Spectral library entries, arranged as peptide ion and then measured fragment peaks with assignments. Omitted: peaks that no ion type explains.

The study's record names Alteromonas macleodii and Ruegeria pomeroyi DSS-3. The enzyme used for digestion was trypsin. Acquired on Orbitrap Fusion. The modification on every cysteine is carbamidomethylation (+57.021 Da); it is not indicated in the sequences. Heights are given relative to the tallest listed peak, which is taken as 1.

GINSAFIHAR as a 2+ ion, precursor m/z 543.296
158.092   0.178 (y1-NH3)
171.113   0.377 (b2)
175.119   0.658 (y1)
246.156   0.283 (y2)
255.109   0.086 (NSA-H2O internal)
273.119   0.164 (NSA internal)
285.156   0.159 (b3)
306.142   0.048 (SAF internal)
322.187   0.111 (y5(2+))
354.177   0.069 (b4-H2O)
357.706   0.054 (y6(2+))
366.188   0.218 (y3-NH3)
383.215   0.583 (y3)
420.185   0.057 (NSAF internal)
449.733   0.081 (y8-NH3(2+))
458.243   0.080 (y8(2+))
479.274   0.049 (y4-NH3)
496.299   0.561 (y4)
626.342   0.075 (y5-NH3)
643.367   1.000 (y5)
714.404   0.613 (y6)
784.415   0.059 (y7-NH3)
801.436   0.669 (y7)
897.468   0.084 (y8-H2O)
898.455   0.277 (y8-NH3)
915.479   0.901 (y8)
Confidence: confident

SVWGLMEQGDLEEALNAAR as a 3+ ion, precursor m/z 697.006
159.092   0.323 (immonium W)
159.113   1.000 (a2)
175.119   0.315 (y1)
187.108   0.479 (b2)
246.156   0.161 (y2)
286.140   0.082 (GDL internal)
301.115   0.097 (QGD internal)
317.193   0.108 (y3)
412.200   0.070 (b4-H2O)
414.205   0.092 (y4-NH3)
430.207   0.165 (b4)
431.241   0.276 (y4)
515.296   0.072 (a5)
543.294   0.091 (b5)
544.323   0.258 (y5)
615.358   0.323 (y6)
744.399   0.430 (y7)
873.445   0.310 (y8)
986.528   0.076 (y9)
1103.496   0.068 (b10)
1158.581   0.089 (y11)
Confidence: confident

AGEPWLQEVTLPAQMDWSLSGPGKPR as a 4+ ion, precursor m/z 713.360
159.091   0.320 (immonium W)
175.119   0.483 (y1)
258.107   0.238 (b3)
272.173   0.336 (y2)
297.155   0.447 (PAQ internal)
397.222   0.153 (PWL internal)
525.283   0.119 (PWLQ internal)
542.938   0.245 (y15(3+))
543.223   0.206 (PAQMD internal)
554.340   0.177 (y5)
611.364   0.325 (y6)
654.324   0.382 (b6)
698.395   0.353 (y7)
721.355   0.146 (y13-NH3(2+))
765.361   0.207 (b7-NH3)
782.383   0.140 (b7)
811.465   0.132 (y8)
813.905   1.000 (y15(2+))
898.507   0.306 (y9)
911.425   0.228 (b8)
1084.592   0.281 (y10)
1093.524   0.191 (b10-H2O)
1111.537   0.162 (b10)
1199.608   0.215 (y11)
1330.668   0.212 (y12)
Confidence: confident

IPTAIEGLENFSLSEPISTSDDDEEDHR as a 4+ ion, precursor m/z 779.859
171.076   0.062 (ST-H2O internal)
171.112   0.149 (GL internal)
173.128   0.284 (SL-CO internal)
175.119   0.367 (y1)
183.113   0.106 (SL-H2O internal)
183.149   0.942 (a2)
189.087   0.059 (ST internal)
199.071   0.110 (SE-H2O internal)
199.107   0.123 (PT internal)
201.123   0.274 (SL internal)
211.143   0.489 (b2)
217.080   0.104 (SE internal)
226.082   0.124 (EN-H2O internal)
227.102   0.120 (EP internal)
244.092   0.165 (EN internal)
270.144   0.286 (PTA internal)
280.165   0.141 (PIS-H2O internal)
298.175   0.310 (PIS internal)
300.155   0.059 (IEG internal)
312.178   1.000 (y2)
314.137   0.059 (SEP internal)
371.189   0.059 (AIEG internal)
383.228   0.290 (b4)
496.311   0.227 (b5)
512.271   0.061 (PTAIE internal)
625.353   0.129 (b6)
653.242   0.283 (y11(2+))
682.376   0.366 (b7)
685.290   0.175 (y5)
709.785   0.060 (y12(2+))
749.298   0.056 (y13-H2O(2+))
749.806   0.188 (y13-NH3(2+))
758.311   0.987 (y13(2+))
795.468   0.270 (b8)
800.319   0.161 (y6)
813.831   0.126 (y14-H2O(2+))
866.349   0.128 (y15(2+))
866.848   0.182 (y15(2+) isotope)
915.342   0.127 (y7)
924.510   0.330 (b9)
966.409   0.173 (y17(2+))
1030.365   0.130 (y8)
1038.552   0.369 (b10)
1117.398   0.285 (y9)
1218.440   0.266 (y10)
1254.642   0.154 (b12-H2O)
1272.633   0.155 (b12)
1305.477   0.675 (y11)
1418.578   0.061 (y12)
1515.604   0.246 (y13)
Confidence: confident